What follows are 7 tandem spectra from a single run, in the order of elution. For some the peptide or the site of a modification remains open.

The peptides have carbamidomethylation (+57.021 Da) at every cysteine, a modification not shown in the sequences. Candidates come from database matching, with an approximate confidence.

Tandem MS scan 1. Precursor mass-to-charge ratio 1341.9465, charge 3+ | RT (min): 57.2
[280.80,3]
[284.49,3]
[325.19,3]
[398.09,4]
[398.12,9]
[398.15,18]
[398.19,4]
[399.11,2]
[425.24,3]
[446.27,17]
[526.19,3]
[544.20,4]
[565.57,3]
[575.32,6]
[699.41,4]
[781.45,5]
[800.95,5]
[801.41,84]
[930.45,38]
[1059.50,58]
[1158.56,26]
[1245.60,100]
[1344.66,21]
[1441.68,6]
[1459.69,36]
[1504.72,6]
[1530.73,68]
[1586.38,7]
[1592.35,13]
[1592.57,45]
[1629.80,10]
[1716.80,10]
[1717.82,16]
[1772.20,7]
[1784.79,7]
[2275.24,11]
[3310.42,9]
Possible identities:
* QLTVEKVEDESM[Oxidation]VEQQDGDMSVADVSVEEPEESIAR (0.80)
* QLTVEKVEDESMVEQQDGDM[Oxidation]SVADVSVEEPEESIAR (0.10)
From protein: Putative p30 dbc protein (G4VSY1)
Assigned peaks under the best match:
[280.80,3] unassigned
[284.49,3] unassigned
[325.19,3] b3-H2O
[398.09,4] unassigned
[398.12,9] unassigned
[398.15,18] unassigned
[398.19,4] unassigned
[399.11,2] unassigned
[425.24,3] b4-NH3
[446.27,17] y4
[526.19,3] unassigned
[544.20,4] unassigned
[565.57,3] unassigned
[575.32,6] y5
[699.41,4] b6
[781.45,5] b7-NH3
[800.95,5] unassigned
[801.41,84] y7
[930.45,38] y8
[1059.50,58] y9
[1158.56,26] y10
[1245.60,100] y11
[1344.66,21] y12
[1441.68,6] y13-H2O
[1459.69,36] y13
[1504.72,6] b13
[1530.73,68] y14
[1586.38,7] unassigned
[1592.35,13] unassigned
[1592.57,45] unassigned
[1629.80,10] y15
[1716.80,10] unassigned
[1717.82,16] unassigned
[1772.20,7] unassigned
[1784.79,7] unassigned
[2275.24,11] unassigned
[3310.42,9] unassigned

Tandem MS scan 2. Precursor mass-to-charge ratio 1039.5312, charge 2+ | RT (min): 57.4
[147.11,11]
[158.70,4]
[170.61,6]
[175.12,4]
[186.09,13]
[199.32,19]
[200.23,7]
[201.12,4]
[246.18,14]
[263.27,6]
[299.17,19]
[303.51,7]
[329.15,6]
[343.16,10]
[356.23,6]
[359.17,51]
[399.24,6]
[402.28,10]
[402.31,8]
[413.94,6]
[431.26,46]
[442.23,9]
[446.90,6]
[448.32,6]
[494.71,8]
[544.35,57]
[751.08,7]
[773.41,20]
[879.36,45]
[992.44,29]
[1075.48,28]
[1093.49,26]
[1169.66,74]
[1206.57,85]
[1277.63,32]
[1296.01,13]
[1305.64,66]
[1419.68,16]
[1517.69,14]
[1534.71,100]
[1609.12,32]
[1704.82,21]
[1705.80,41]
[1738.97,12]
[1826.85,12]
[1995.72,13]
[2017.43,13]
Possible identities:
* RSDGGNYELTLVNDLGQVK (0.99)
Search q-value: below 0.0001 | Residues the ladder does not order: R1-D3, G4-E8, V18-K19
Assigned peaks:
[147.11,11] unassigned
[158.70,4] unassigned
[170.61,6] unassigned
[175.12,4] unassigned
[186.09,13] GQ internal
[199.32,19] unassigned
[200.23,7] unassigned
[201.12,4] unassigned
[246.18,14] y2
[263.27,6] unassigned
[299.17,19] LGQ internal
[303.51,7] unassigned
[329.15,6] VND internal
[343.16,10] NDL internal
[356.23,6] y3-H2O
[359.17,51] b3
[399.24,6] unassigned
[402.28,10] unassigned
[402.31,8] unassigned
[413.94,6] unassigned
[431.26,46] y4
[442.23,9] LVND internal
[446.90,6] unassigned
[448.32,6] unassigned
[494.71,8] unassigned
[544.35,57] y5
[751.08,7] unassigned
[773.41,20] y7
[879.36,45] b8
[992.44,29] b9
[1075.48,28] b10-H2O
[1093.49,26] b10
[1169.66,74] unassigned
[1206.57,85] b11
[1277.63,32] unassigned
[1296.01,13] unassigned
[1305.64,66] b12
[1419.68,16] b13
[1517.69,14] b14-NH3
[1534.71,100] b14
[1609.12,32] unassigned
[1704.82,21] b16
[1705.80,41] unassigned
[1738.97,12] unassigned
[1826.85,12] unassigned
[1995.72,13] unassigned
[2017.43,13] unassigned

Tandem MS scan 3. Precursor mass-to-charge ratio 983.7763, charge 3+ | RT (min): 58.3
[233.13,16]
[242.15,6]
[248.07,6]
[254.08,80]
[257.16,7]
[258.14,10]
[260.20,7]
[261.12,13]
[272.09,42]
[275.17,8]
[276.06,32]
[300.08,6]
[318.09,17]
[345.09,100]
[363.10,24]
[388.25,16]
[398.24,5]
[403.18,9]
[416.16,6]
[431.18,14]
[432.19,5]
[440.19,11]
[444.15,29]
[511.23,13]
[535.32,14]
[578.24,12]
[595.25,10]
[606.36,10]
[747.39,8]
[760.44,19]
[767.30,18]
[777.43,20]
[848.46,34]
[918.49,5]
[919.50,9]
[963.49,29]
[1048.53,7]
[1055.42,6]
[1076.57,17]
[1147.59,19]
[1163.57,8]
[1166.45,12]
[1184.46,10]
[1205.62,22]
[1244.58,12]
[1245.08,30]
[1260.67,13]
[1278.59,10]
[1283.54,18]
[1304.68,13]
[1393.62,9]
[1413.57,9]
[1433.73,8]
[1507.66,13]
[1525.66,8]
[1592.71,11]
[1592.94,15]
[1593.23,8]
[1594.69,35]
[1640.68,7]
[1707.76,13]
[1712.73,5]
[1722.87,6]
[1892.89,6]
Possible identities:
* DCSVPYGNYGDCKEVELDAGNAFLQK (0.99)
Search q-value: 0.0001 | From protein: C2H2-type domain-containing protein (A0A5K4F0M7) | Residues the ladder does not order: D1-C2, P5-K13, G20-N21, Q25-K26
Assigned peaks:
[233.13,16] unassigned
[242.15,6] unassigned
[248.07,6] a2
[254.08,80] unassigned
[257.16,7] y2-H2O
[258.14,10] y2-NH3
[260.20,7] unassigned
[261.12,13] unassigned
[272.09,42] unassigned
[275.17,8] y2
[276.06,32] b2
[300.08,6] unassigned
[318.09,17] unassigned
[345.09,100] b3-H2O
[363.10,24] b3
[388.25,16] y3
[398.24,5] unassigned
[403.18,9] unassigned
[416.16,6] unassigned
[431.18,14] unassigned
[432.19,5] PYGN internal
[440.19,11] unassigned
[444.15,29] b4-H2O
[511.23,13] unassigned
[535.32,14] y4
[578.24,12] unassigned
[595.25,10] PYGNY internal
[606.36,10] y5
[747.39,8] unassigned
[760.44,19] unassigned
[767.30,18] unassigned
[777.43,20] y7
[848.46,34] y8
[918.49,5] unassigned
[919.50,9] unassigned
[963.49,29] y9
[1048.53,7] unassigned
[1055.42,6] unassigned
[1076.57,17] y10
[1147.59,19] unassigned
[1163.57,8] unassigned
[1166.45,12] unassigned
[1184.46,10] unassigned
[1205.62,22] y11
[1244.58,12] y22++
[1245.08,30] y22++ isotope
[1260.67,13] unassigned
[1278.59,10] unassigned
[1283.54,18] unassigned
[1304.68,13] y12
[1393.62,9] unassigned
[1413.57,9] unassigned
[1433.73,8] y13
[1507.66,13] unassigned
[1525.66,8] unassigned
[1592.71,11] unassigned
[1592.94,15] unassigned
[1593.23,8] unassigned
[1594.69,35] unassigned
[1640.68,7] unassigned
[1707.76,13] unassigned
[1712.73,5] unassigned
[1722.87,6] unassigned
[1892.89,6] unassigned
Likely also present: YPLSNDDDEFQNELIR [z=2] - b2 261.12, y7 919.50, y9 1163.57, y10 1278.59, y11 1393.62, y12 1507.66, y13 1594.69

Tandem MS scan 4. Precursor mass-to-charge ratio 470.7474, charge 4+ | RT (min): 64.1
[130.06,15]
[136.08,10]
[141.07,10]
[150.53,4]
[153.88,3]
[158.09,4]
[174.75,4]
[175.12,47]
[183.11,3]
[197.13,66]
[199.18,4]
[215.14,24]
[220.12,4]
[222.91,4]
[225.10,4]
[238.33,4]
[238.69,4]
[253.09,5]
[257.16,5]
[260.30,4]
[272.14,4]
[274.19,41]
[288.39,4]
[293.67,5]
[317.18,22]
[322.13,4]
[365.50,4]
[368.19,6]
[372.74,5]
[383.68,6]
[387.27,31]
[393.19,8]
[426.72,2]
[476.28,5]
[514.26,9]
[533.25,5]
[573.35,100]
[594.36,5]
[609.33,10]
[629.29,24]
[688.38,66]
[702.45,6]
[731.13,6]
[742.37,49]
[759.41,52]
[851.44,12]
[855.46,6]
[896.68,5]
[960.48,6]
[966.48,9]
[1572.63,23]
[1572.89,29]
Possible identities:
* ELLDRLEDHADWLVR (0.90)
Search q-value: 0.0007 | From protein: Surfeit locus protein, putative (A0A3Q0KTC7) | Residues the ladder does not order: E1-H9
Assigned peaks:
[130.06,15] unassigned
[136.08,10] unassigned
[141.07,10] unassigned
[150.53,4] unassigned
[153.88,3] unassigned
[158.09,4] y1-NH3
[174.75,4] unassigned
[175.12,47] y1
[183.11,3] unassigned
[197.13,66] unassigned
[199.18,4] unassigned
[215.14,24] a2
[220.12,4] unassigned
[222.91,4] unassigned
[225.10,4] DH-CO internal
[238.33,4] unassigned
[238.69,4] unassigned
[253.09,5] DH internal
[257.16,5] y2-NH3
[260.30,4] unassigned
[272.14,4] DR internal
[274.19,41] y2
[288.39,4] unassigned
[293.67,5] unassigned
[317.18,22] unassigned
[322.13,4] unassigned
[365.50,4] unassigned
[368.19,6] unassigned
[372.74,5] unassigned
[383.68,6] unassigned
[387.27,31] y3
[393.19,8] unassigned
[426.72,2] b7-NH3++
[476.28,5] unassigned
[514.26,9] DRLE internal
[533.25,5] unassigned
[573.35,100] y4
[594.36,5] unassigned
[609.33,10] b5-H2O
[629.29,24] unassigned
[688.38,66] y5
[702.45,6] unassigned
[731.13,6] unassigned
[742.37,49] unassigned
[759.41,52] y6
[851.44,12] unassigned
[855.46,6] unassigned
[896.68,5] unassigned
[960.48,6] unassigned
[966.48,9] unassigned
[1572.63,23] unassigned
[1572.89,29] unassigned

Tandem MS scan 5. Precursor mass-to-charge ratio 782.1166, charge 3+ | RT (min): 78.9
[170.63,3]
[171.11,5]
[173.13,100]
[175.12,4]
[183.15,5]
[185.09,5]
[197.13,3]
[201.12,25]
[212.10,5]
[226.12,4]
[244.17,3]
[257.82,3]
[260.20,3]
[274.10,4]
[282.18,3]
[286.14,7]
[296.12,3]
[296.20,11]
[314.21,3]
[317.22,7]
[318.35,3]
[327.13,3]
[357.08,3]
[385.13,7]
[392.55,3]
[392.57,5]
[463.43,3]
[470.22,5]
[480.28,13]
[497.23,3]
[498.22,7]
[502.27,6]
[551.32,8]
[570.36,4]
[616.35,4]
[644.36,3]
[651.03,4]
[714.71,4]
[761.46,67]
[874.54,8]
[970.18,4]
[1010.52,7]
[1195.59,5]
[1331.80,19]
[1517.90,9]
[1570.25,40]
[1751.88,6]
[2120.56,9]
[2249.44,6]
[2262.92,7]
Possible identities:
* SIQTDGLLWGASKLIPLAYGIK (0.90)
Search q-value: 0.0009 | From protein: Elongation factor 1-beta, putative (A0A3Q0KDY8) | Residues the ladder does not order: S1-I2, Q3-L14, P16-L17, I21-K22
Assigned peaks:
[170.63,3] unassigned
[171.11,5] GL internal
[173.13,100] a2
[175.12,4] unassigned
[183.15,5] unassigned
[185.09,5] unassigned
[197.13,3] unassigned
[201.12,25] b2
[212.10,5] unassigned
[226.12,4] unassigned
[244.17,3] unassigned
[257.82,3] unassigned
[260.20,3] y2
[274.10,4] TDG internal
[282.18,3] PLA internal
[286.14,7] DGL internal
[296.12,3] unassigned
[296.20,11] unassigned
[314.21,3] unassigned
[317.22,7] y3
[318.35,3] unassigned
[327.13,3] unassigned
[357.08,3] unassigned
[385.13,7] unassigned
[392.55,3] unassigned
[392.57,5] unassigned
[463.43,3] unassigned
[470.22,5] unassigned
[480.28,13] y4
[497.23,3] unassigned
[498.22,7] unassigned
[502.27,6] PLAYG internal
[551.32,8] y5
[570.36,4] unassigned
[616.35,4] unassigned
[644.36,3] unassigned
[651.03,4] unassigned
[714.71,4] unassigned
[761.46,67] y7
[874.54,8] y8
[970.18,4] unassigned
[1010.52,7] unassigned
[1195.59,5] unassigned
[1331.80,19] unassigned
[1517.90,9] unassigned
[1570.25,40] unassigned
[1751.88,6] unassigned
[2120.56,9] unassigned
[2249.44,6] unassigned
[2262.92,7] unassigned

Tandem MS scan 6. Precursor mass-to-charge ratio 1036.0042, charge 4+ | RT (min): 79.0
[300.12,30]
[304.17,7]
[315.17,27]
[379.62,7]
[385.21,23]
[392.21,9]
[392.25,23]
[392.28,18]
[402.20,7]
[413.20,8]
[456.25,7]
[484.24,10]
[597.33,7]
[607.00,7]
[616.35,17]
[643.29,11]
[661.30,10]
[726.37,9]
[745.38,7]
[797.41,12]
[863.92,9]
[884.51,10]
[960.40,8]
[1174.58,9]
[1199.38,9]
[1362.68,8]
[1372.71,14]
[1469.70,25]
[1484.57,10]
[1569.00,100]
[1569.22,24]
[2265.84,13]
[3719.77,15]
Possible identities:
* SQVSMGAPSDIALEAVDEDIATLTASVHSASGREEPCVLK (0.60)
Assigned peaks:
[300.12,30] PSD internal
[304.17,7] unassigned
[315.17,27] b3
[379.62,7] unassigned
[385.21,23] ALEA internal
[392.21,9] unassigned
[392.25,23] unassigned
[392.28,18] unassigned
[402.20,7] b4
[413.20,8] PSDI internal
[456.25,7] unassigned
[484.24,10] unassigned
[597.33,7] unassigned
[607.00,7] unassigned
[616.35,17] y5
[643.29,11] b7-H2O
[661.30,10] b7
[726.37,9] y13-H2O++
[745.38,7] y6
[797.41,12] unassigned
[863.92,9] y16++
[884.51,10] unassigned
[960.40,8] b10
[1174.58,9] y10
[1199.38,9] unassigned
[1362.68,8] unassigned
[1372.71,14] unassigned
[1469.70,25] y13
[1484.57,10] unassigned
[1569.00,100] unassigned
[1569.22,24] unassigned
[2265.84,13] unassigned
[3719.77,15] unassigned

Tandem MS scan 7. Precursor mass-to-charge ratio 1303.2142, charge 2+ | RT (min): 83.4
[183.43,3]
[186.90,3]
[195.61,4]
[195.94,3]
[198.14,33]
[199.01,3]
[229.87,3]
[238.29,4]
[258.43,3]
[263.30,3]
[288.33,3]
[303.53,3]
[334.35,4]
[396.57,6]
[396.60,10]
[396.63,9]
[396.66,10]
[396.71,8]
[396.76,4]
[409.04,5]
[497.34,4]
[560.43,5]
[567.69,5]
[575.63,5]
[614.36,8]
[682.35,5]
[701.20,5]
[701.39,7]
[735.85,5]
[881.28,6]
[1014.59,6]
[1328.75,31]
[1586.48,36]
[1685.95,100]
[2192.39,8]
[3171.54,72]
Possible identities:
* LLTYDSNIPFIGSGITVLSPLTQR (0.60)
Assigned peaks:
[183.43,3] unassigned
[186.90,3] unassigned
[195.61,4] unassigned
[195.94,3] unassigned
[198.14,33] unassigned
[199.01,3] unassigned
[229.87,3] unassigned
[238.29,4] unassigned
[258.43,3] unassigned
[263.30,3] unassigned
[288.33,3] unassigned
[303.53,3] unassigned
[334.35,4] unassigned
[396.57,6] unassigned
[396.60,10] unassigned
[396.63,9] unassigned
[396.66,10] unassigned
[396.71,8] unassigned
[396.76,4] unassigned
[409.04,5] unassigned
[497.34,4] unassigned
[560.43,5] unassigned
[567.69,5] unassigned
[575.63,5] unassigned
[614.36,8] y5
[682.35,5] unassigned
[701.20,5] unassigned
[701.39,7] y6
[735.85,5] unassigned
[881.28,6] unassigned
[1014.59,6] y9
[1328.75,31] y13
[1586.48,36] unassigned
[1685.95,100] y16
[2192.39,8] unassigned
[3171.54,72] unassigned

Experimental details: The biological material was derived from Schistosoma mansoni. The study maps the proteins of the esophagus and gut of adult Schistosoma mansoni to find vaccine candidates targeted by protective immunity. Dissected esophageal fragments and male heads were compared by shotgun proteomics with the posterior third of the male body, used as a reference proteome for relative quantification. Peptides were produced with trypsin as the protease.